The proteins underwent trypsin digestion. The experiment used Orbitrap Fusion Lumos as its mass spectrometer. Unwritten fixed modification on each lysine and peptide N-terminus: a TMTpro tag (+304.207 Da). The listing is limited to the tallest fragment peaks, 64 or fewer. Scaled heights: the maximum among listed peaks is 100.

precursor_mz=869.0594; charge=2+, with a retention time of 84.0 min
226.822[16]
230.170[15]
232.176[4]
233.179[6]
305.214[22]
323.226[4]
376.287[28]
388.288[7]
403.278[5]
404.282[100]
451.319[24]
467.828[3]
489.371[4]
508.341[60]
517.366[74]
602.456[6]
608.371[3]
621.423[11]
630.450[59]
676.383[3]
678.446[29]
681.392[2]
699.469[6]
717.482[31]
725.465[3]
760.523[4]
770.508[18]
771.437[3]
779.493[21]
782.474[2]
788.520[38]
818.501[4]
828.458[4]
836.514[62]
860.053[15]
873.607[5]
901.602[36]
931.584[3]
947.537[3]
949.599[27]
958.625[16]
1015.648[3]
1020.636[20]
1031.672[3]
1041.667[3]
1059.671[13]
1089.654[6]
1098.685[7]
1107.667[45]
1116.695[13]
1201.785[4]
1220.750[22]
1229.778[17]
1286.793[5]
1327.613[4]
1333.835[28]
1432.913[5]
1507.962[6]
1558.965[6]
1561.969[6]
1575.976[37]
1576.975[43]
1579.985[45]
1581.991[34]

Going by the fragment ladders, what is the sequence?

With m/z 869.0594 and charge 2+, the precursor has a neutral mass of 1736.104 Da.

y ladder from the C-terminus, baseline water + proton = 19.018:
y1 451.319: +432.301 = K(+304.21)
y2 508.341: +57.022 = G
y3 621.423: +113.082 = L/I
y4 678.446: +57.023 = G
y5 779.493: +101.047 = T
y6 836.514: +57.021 = G
y7 949.599: +113.085 = L/I
y8 1020.636: +71.037 = A
y9 1107.667: +87.031 = S
y10 1220.750: +113.083 = L/I
y11 1333.835: +113.085 = L/I
Last y ion to whole peptide (MH+): 403.28 = V with the terminal +304.21

From the N-terminus, the b series, with one proton (1.007) as its origin:
b1 404.282: +403.275 = V with the terminal +304.21
b2 517.366: +113.084 = L/I
b3 630.450: +113.084 = L/I
b4 717.482: +87.032 = S
b5 788.520: +71.038 = A
b6 901.602: +113.082 = L/I
b7 958.625: +57.023 = G
b8 1059.671: +101.046 = T
b9 1116.695: +57.024 = G
b10 1229.778: +113.083 = L/I
b11 1286.793: +57.015 = G
From the last b ion up to MH+ less water: 432.31 = K(+304.21)

We match the spectrum to VIISALGTGIGK, calculated mass 1736.106 Da. Note that the steps do not separate L from I.

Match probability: 0.99
Assigned peaks:
305.214	intact tag
376.287	a1
404.282	b1
451.319	y1
489.371	a2
508.341	y2
517.366	b2
602.456	a3
621.423	y3
630.450	b3
678.446	y4
699.469	b4-H2O
717.482	b4
760.523	a5
770.508	b5-H2O
779.493	y5
788.520	b5
818.501	y6-H2O
836.514	y6
860.053	p-H2O²⁺
873.607	a6
901.602	b6
931.584	y7-H2O
949.599	y7
958.625	b7
1020.636	y8
1031.672	a8
1041.667	b8-H2O
1059.671	b8
1089.654	y9-H2O
1098.685	b9-H2O
1107.667	y9
1116.695	b9
1201.785	a10
1220.750	y10
1229.778	b10
1286.793	b11
1333.835	y11